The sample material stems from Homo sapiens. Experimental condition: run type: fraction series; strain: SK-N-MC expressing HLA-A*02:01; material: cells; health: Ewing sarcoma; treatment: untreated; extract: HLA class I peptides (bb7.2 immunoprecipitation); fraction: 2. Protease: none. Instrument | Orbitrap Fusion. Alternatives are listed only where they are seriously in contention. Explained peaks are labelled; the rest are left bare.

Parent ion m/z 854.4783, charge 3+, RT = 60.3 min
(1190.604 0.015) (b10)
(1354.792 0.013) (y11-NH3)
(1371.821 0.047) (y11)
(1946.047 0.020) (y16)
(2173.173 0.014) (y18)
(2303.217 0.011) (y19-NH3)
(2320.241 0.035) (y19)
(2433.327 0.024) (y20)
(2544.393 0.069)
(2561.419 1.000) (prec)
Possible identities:
  KLFNLSKEDDVRQYVVRKPLN (90%)
Elemental formula: C115H189N33O33; Monoisotopic mass: 2560.4126 Da; Error: +0.2 ppm; Bonds covered: 5 of 20; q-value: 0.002; Protein match: Small ribosomal subunit protein eS6 (RPS6, P62753); Species: Homo sapiens; Neutral mass: 2560.413 Da; Order not shown by the fragments: N4-L5, S6-D10, V11-N21